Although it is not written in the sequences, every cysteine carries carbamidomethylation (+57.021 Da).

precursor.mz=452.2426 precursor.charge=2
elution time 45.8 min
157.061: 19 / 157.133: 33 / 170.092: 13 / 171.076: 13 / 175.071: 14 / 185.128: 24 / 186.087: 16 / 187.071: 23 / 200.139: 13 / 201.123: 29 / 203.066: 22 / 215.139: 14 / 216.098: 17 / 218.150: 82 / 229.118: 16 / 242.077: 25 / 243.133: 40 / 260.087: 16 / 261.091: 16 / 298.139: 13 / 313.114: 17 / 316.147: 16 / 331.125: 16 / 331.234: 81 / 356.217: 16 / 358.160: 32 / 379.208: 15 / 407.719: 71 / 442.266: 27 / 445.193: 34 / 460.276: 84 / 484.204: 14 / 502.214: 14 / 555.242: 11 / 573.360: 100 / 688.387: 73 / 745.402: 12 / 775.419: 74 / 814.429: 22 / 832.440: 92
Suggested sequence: AGSDIELAK 99%
Monoisotopic mass: 902.4709 Da
Matched intensity: 87%
Backbone bonds with an ion: 7 of 8
Organism: Ruegeria pomeroyi
Order not shown by the fragments: A8-K9
Fragment matches: 157.133 is LA-28 internal, 175.071 is SD-28 internal, 185.128 is LA internal, 200.139 is y2-18, 201.123 is y2-17, 203.066 is SD internal, 215.139 is IE-28 internal, 216.098 is b3, 218.150 is y2, 229.118 is DI internal, 242.077 is GSD-18 internal, 243.133 is IE internal, 260.087 is GSD internal, 313.114 is b4-18, 331.125 is b4, 331.234 is y3, 356.217 is IEL internal, 358.160 is DIE internal, 379.208 is y7-18(2+), 407.719 is y8-18(2+), 442.266 is y4-18, 445.193 is SDIE internal, 460.276 is y4, 555.242 is b6-18, 573.360 is y5, 688.387 is y6, 775.419 is y7, 814.429 is y8-18, 832.440 is y8

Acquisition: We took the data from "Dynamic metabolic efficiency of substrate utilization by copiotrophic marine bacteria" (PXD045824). Species in the dataset: Alteromonas macleodii and Ruegeria pomeroyi DSS-3. Protein extracts, tryptic digest; trap and C18 Reprosil-Gold nanoLC column, 190 min formic acid/acetonitrile gradient; Orbitrap Fusion, orbitrap MS1 at 240000 resolution, data-dependent ion-trap MS/MS, label-free. Sample conditions: strain: DSS-3; material: cells; medium: acetate. enzyme=trypsin. What were the spectra measured on? Orbitrap Fusion.